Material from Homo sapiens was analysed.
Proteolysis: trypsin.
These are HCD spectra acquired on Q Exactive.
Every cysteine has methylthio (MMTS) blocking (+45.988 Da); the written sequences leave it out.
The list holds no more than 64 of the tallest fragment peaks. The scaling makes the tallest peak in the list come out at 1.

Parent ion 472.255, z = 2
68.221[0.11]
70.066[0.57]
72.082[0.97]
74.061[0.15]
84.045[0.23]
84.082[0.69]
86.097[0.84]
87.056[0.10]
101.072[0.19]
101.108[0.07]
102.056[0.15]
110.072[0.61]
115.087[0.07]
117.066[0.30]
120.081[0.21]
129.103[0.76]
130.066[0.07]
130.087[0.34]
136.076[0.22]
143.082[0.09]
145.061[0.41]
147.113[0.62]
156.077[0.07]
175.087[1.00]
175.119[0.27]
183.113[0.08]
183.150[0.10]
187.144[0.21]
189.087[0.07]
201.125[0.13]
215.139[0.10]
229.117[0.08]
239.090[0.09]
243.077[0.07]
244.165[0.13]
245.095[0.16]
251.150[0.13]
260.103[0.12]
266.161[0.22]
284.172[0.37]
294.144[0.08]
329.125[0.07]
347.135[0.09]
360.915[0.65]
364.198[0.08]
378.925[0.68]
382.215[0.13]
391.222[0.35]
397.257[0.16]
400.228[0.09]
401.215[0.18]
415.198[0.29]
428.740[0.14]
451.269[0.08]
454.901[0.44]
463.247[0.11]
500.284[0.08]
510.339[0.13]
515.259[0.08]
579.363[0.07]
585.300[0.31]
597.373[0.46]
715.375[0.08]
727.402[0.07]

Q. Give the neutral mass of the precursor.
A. (m/z − 1.00728) × 2 = 942.495 Da.

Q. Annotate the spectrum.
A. 147.113 -> y1; 284.172 -> y2; 397.257 -> y3; 510.339 -> y4; 597.373 -> y5; 400.228 -> y6 2+; 428.740 -> y7 2+; 145.061 -> b2; 347.135 -> b3; 129.103 -> y1-H2O; 130.087 -> y1-NH3; 266.161 -> y2-H2O; 579.363 -> y5-H2O; 391.222 -> y6-H2O 2+; 329.125 -> b3-H2O; 117.066 -> a2; 463.247 -> p-H2O 2+; 451.269 -> SLLH internal; 84.082 -> imm. K-NH3; 86.097 -> imm. L/I; 101.108 -> imm. K; 110.072 -> imm. H

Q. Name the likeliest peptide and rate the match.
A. SGW(+15.99)SLLHK
Est. probability: 0.90

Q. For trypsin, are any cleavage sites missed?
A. No missed sites.

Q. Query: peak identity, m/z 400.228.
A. m/z 400.228 is due to y6 2+, that is, the last 6 residues (WSLLHK), charge 2+.